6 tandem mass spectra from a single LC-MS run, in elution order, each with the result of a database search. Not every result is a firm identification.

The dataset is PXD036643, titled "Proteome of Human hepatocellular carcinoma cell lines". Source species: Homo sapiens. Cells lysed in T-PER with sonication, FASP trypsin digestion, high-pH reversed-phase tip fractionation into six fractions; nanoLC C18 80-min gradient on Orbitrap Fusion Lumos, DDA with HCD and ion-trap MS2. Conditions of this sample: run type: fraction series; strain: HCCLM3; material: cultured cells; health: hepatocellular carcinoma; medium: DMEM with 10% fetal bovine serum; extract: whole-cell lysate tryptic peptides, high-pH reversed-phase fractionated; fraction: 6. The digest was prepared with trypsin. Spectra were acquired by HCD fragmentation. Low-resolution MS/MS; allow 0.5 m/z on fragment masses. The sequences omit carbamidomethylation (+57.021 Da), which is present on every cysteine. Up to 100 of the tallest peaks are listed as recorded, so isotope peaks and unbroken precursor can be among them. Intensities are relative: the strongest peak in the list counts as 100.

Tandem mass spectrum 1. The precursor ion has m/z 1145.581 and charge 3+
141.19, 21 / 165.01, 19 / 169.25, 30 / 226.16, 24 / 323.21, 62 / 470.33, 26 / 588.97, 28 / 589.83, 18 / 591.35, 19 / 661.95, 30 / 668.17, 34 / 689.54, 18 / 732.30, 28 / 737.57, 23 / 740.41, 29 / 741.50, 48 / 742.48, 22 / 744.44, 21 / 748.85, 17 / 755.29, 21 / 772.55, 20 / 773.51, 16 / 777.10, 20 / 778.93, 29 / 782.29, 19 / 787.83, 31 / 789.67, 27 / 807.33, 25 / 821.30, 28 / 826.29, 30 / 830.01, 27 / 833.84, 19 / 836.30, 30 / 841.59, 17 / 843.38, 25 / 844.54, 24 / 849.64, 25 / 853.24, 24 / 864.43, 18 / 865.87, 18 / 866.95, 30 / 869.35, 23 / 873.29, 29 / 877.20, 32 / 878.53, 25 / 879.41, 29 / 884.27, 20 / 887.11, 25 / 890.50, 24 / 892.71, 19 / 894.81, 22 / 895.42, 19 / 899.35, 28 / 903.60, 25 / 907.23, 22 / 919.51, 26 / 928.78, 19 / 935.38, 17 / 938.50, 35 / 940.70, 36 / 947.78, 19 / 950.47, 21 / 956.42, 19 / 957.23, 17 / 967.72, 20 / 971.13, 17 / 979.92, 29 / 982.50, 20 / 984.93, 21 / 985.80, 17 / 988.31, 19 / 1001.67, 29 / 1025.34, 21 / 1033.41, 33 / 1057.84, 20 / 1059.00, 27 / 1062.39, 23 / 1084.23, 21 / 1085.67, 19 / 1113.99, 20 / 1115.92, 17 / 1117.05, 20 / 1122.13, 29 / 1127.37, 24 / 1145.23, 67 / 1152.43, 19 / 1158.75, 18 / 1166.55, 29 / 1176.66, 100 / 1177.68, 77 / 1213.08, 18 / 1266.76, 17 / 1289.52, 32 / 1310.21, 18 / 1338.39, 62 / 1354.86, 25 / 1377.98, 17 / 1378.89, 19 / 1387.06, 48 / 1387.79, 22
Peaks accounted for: -
Rank 1: no reliable match

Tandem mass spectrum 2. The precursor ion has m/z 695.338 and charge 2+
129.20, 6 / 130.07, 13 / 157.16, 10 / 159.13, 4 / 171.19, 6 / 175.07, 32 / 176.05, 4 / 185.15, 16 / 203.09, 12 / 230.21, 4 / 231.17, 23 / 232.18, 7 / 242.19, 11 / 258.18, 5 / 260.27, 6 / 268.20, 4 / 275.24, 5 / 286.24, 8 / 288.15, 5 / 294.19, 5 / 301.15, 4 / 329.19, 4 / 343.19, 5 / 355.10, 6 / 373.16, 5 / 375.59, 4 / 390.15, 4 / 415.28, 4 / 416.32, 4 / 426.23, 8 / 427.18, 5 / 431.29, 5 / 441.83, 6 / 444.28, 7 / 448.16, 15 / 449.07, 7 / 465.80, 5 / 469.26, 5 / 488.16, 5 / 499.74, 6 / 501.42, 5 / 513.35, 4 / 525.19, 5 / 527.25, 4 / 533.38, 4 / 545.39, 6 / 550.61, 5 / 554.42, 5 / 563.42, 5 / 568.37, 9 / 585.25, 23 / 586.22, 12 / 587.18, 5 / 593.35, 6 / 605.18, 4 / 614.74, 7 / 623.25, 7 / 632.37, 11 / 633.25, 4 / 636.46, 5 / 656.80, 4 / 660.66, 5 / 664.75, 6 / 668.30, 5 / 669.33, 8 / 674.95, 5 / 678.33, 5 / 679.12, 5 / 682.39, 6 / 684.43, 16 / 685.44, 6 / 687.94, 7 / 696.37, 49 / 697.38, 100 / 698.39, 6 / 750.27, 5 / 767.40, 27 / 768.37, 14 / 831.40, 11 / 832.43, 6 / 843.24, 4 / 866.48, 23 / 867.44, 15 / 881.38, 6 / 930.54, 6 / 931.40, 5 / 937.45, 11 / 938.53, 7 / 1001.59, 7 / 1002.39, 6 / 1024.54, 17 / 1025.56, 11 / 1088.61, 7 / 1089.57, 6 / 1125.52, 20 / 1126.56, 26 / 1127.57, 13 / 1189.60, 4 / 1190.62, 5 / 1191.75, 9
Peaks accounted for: -
Rank 1: not identified

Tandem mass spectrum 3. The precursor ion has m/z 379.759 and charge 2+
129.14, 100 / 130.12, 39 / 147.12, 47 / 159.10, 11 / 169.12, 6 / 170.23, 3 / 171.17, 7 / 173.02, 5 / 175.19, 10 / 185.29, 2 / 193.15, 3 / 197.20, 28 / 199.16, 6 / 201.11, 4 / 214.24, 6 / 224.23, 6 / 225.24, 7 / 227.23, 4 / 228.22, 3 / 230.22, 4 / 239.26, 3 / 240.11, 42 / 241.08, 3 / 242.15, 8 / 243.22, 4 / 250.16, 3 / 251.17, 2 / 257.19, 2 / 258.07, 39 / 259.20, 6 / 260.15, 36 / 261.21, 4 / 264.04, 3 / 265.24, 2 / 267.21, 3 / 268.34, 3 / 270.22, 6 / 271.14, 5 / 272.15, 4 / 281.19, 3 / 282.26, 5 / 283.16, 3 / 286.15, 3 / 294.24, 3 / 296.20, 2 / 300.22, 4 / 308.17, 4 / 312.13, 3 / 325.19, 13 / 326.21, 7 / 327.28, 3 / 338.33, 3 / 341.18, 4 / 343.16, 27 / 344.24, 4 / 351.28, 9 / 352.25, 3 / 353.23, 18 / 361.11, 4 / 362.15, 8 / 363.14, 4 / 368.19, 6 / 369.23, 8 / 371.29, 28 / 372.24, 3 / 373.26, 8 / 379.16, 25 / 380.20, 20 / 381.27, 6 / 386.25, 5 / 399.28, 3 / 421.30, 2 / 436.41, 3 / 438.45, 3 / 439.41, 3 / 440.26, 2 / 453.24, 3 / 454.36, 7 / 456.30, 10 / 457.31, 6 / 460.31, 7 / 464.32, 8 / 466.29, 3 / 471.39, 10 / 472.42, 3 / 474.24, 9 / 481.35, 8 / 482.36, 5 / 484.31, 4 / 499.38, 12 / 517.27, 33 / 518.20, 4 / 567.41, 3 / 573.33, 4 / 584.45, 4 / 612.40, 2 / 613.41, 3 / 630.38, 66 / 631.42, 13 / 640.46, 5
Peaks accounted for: 147.12 [y1]; 260.15 [y2]; 373.26 [y3]; 460.31 [y4]; 517.27 [y5]; 630.38 [y6]; 386.25 [b4]; 499.38 [b5]; 129.14 [y1-H2O]; 281.19 [b3-H2O]; 368.19 [b4-H2O]; 369.23 [b4-NH3]; 481.35 [b5-H2O]; 518.20 [y5 M+1]; 631.42 [y6 M+1]
Rank 1: KLGSLLK (high)
Mods: none
Chemical formula: C35H67N9O9
Bond coverage: 6 of 6

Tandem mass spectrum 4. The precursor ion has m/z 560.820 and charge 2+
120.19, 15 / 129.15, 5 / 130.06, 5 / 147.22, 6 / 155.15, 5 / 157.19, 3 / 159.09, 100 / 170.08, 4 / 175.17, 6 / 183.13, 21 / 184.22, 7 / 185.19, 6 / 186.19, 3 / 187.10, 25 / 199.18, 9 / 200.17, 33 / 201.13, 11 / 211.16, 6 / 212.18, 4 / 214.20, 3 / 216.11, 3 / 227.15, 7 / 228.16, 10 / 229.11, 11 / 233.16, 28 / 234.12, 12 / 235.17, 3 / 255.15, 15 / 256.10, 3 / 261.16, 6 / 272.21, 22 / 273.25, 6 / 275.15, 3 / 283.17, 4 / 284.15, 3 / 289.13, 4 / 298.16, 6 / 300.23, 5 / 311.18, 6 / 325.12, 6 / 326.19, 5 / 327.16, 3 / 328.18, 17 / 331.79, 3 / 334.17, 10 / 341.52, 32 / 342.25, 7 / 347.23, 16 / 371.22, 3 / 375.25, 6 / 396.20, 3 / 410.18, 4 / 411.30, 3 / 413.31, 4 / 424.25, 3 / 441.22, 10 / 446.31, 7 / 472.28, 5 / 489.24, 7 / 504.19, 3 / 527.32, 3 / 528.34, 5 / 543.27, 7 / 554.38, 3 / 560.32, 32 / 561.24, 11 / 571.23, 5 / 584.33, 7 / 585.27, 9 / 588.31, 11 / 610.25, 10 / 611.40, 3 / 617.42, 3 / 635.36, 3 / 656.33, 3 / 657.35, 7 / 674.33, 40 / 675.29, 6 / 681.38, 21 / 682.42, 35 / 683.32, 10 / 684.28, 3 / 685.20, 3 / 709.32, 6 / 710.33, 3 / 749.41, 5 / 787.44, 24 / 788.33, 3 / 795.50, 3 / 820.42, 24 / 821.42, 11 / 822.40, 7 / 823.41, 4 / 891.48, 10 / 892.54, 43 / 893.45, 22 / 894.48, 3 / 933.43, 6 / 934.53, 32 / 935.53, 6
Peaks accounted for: 147.22 [y1]; 234.12 [y2]; 347.23 [y3]; 446.31 [y4]; 674.33 [y6]; 787.44 [y7]; 934.53 [y8]; 187.10 [b2]; 334.17 [b3]; 216.11 [y2-H2O]; 656.33 [y6-H2O]; 159.09 [a2]; 120.19 [F immonium]; 788.33 [y7 M+1]; 935.53 [y8 M+1]
Rank 1: SVFINNVLSK (high)
Mods: none
Chemical formula: C51H85N13O15
Bond coverage: 7 of 9

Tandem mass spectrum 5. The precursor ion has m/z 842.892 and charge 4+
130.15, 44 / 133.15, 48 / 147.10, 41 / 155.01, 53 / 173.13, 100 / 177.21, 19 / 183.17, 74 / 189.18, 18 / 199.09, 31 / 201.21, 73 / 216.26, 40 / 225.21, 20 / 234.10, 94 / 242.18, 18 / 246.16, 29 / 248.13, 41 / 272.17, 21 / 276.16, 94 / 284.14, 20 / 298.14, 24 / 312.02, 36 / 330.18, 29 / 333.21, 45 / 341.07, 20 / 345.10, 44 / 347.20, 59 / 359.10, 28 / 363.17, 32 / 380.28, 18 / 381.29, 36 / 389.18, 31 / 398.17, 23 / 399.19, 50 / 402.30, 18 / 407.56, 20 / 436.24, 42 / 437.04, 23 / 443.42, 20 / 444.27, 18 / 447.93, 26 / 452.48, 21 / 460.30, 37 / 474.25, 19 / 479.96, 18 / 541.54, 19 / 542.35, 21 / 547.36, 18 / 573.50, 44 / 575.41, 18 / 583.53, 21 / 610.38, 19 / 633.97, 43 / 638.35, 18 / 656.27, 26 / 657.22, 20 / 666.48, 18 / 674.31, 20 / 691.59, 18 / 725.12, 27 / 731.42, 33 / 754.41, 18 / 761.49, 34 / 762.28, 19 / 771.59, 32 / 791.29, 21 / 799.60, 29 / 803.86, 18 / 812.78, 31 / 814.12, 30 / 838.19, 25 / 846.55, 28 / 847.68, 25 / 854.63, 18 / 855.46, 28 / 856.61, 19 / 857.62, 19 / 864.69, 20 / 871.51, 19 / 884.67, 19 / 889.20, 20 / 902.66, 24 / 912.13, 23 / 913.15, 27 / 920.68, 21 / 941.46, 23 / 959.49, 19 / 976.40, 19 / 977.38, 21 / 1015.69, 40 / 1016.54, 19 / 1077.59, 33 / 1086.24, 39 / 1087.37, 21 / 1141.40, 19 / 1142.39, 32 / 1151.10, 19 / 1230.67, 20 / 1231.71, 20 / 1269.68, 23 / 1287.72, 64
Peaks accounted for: -
Rank 1: no reliable match

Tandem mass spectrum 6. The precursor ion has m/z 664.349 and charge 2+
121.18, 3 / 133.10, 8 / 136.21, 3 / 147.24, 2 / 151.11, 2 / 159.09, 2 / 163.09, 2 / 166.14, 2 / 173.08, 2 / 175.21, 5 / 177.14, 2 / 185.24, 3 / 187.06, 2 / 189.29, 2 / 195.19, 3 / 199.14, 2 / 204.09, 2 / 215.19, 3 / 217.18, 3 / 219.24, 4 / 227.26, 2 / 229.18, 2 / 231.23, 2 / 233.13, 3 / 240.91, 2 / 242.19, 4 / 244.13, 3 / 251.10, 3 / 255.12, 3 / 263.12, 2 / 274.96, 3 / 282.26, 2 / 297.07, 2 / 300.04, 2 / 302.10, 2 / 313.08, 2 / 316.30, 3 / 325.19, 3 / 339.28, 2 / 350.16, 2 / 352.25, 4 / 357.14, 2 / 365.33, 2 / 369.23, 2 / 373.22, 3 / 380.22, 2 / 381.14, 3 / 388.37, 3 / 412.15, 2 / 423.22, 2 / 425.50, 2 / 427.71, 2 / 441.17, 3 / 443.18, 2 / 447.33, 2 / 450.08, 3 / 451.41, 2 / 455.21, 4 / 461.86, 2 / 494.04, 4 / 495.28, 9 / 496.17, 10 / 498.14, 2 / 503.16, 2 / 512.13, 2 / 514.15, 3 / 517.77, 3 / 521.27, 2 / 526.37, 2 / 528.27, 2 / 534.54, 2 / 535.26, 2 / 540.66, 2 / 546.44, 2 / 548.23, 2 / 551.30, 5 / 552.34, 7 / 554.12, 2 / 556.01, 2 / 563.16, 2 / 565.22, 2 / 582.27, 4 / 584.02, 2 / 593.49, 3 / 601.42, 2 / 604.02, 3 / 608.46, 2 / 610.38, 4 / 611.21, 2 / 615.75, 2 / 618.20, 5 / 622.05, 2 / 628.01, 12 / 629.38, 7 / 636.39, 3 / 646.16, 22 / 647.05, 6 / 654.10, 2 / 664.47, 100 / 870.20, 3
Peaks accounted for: -
Rank 1: no reliable match